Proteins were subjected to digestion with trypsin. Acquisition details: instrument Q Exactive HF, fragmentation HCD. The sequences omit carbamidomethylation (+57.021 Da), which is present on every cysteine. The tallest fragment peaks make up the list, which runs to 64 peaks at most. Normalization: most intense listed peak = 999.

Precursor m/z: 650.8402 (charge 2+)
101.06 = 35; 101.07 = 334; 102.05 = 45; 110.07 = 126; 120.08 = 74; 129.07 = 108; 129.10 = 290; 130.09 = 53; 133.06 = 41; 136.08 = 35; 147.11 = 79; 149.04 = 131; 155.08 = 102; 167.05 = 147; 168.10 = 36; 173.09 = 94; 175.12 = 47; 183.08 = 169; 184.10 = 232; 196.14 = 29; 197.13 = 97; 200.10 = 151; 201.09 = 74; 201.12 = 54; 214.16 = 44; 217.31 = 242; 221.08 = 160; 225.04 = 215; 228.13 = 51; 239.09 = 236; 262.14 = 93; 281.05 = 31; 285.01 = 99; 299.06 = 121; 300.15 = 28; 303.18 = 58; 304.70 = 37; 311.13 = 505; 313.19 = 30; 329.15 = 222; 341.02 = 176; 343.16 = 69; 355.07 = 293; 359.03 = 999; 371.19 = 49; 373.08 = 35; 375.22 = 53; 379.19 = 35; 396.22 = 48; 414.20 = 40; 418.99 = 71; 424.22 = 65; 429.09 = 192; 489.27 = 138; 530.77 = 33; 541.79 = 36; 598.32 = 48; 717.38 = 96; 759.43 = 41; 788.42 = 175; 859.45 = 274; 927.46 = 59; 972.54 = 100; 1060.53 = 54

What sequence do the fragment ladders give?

Precursor m/z 650.8402 at 2+ works out to 1299.666 Da neutral mass.

y series, reading in from the C-terminus, initial value water plus a proton (19.018):
y1 147.11: +128.09 = K
y2 262.14: +115.03 = D
y3 375.22: +113.08 = L/I
y4 489.27: +114.05 = N
y? 717.38: +228.11 = a mass that would fit D + L/I, or E + V, or M + P
y? 788.42: +71.04 = A
y? 859.45: +71.03 = A
y? 972.54: +113.09 = L/I
Delta mass, final y ion to intact peptide (MH+): 328.13 = a gap, not read here

b series (read from the N-terminus; start 1.007, a proton):
b2 201.09: +200.08 = a mass that would fit A + E
b3 329.15: +128.06 = Q

Together the steps give {200.08}QLAA{228.11}NLDK, with each open stretch written as its mass. Each L may be isoleucine.

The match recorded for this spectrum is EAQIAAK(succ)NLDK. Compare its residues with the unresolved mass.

EA weighs 200.080, for the gap of 200.08.
K(succ) weighs 228.111, for the gap of 228.11.
The peptide's calculated mass is 1299.667 Da.

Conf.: good, 90%
Fragment annotation:
mz,ion
147.11,y1
262.14,y2
375.22,y3
489.27,y4
717.38,y5
788.42,y6
859.45,y7
972.54,y8
201.09,b2
329.15,b3
129.10,y1-H2O
130.09,y1-NH3
541.79,y9-H2O^2
183.08,b2-H2O
311.13,b3-H2O
424.22,b4-H2O
102.05,a1
173.09,a2
313.19,internal-AQI
343.16,internal-NLD
371.19,internal-AAK(succ)
414.20,internal-AK(succ)N
101.07,imm(Q)